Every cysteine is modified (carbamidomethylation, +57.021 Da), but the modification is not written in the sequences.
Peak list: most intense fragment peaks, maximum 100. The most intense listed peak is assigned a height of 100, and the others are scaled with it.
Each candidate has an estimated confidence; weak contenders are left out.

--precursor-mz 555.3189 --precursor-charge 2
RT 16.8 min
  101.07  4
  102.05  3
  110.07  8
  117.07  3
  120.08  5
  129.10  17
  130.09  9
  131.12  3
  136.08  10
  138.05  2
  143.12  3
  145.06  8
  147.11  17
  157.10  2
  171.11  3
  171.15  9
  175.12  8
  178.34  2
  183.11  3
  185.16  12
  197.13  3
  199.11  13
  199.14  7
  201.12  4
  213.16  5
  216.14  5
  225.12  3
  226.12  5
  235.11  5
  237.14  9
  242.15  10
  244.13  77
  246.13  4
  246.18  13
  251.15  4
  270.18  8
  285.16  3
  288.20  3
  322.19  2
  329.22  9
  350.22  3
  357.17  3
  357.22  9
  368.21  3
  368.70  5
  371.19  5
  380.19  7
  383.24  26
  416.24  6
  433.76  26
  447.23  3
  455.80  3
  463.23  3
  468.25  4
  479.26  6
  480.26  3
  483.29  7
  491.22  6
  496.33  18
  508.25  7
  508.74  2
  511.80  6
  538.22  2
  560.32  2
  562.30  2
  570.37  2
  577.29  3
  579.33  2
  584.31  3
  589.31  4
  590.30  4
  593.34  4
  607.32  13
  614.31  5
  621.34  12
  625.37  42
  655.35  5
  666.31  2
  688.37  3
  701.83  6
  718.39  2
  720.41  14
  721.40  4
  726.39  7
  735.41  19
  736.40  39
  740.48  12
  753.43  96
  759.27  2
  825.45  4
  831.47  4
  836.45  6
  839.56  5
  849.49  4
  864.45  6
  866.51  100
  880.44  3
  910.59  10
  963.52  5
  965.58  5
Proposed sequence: SGVIQELHVK
Probability: 0.99
Competing matches: none
Precursor mass error: -0.7 ppm
Share of listed intensity explained: 71%
Source protein: Oxaloacetate decarboxylase, alpha subunit (VC_0550, Q9KUH1)
Species: Vibrio cholerae
Neutral mass: 1108.623 Da
Residues the ladder does not order: none
Peak identities:
m/z 101.07: immonium Q
m/z 102.05: immonium E
m/z 110.07: immonium H
m/z 117.07: a2+
m/z 129.10: y1-H2O+
m/z 130.09: y1-NH3+
m/z 145.06: b2+
m/z 147.11: y1+
m/z 157.10: internal GV
m/z 185.16: internal VI-CO
m/z 213.16: internal VI
m/z 216.14: a3+
m/z 226.12: b3-H2O+
m/z 237.14: internal HV
m/z 242.15: internal IQ
m/z 244.13: b3+
m/z 246.18: y2+
m/z 251.15: internal LH
m/z 270.18: internal GVI
m/z 329.22: a4+
m/z 350.22: internal LHV
m/z 357.22: b4+
m/z 368.21: y6-H2O++
m/z 368.70: y6-NH3++
m/z 371.19: internal IQE
m/z 380.19: internal ELH
m/z 383.24: y3+
m/z 433.76: y7++
m/z 479.26: internal ELHV
m/z 483.29: y8++
m/z 496.33: y4+
m/z 508.25: internal QELH
m/z 511.80: y9++
m/z 614.31: b6+
m/z 625.37: y5+
m/z 735.41: y6-H2O+
m/z 736.40: y6-NH3+
m/z 753.43: y6+
m/z 849.49: y7-NH3+
m/z 866.51: y7+
m/z 963.52: b9+
m/z 965.58: y8+

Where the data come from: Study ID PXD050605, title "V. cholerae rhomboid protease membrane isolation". Sample from Vibrio cholerae O1 biovar El Tor str. N16961. Recorded for this sample: strain: N16961; material: membrane fraction; fraction: gel band 10. The digestion used trypsin. Recorded on Orbitrap Fusion Lumos.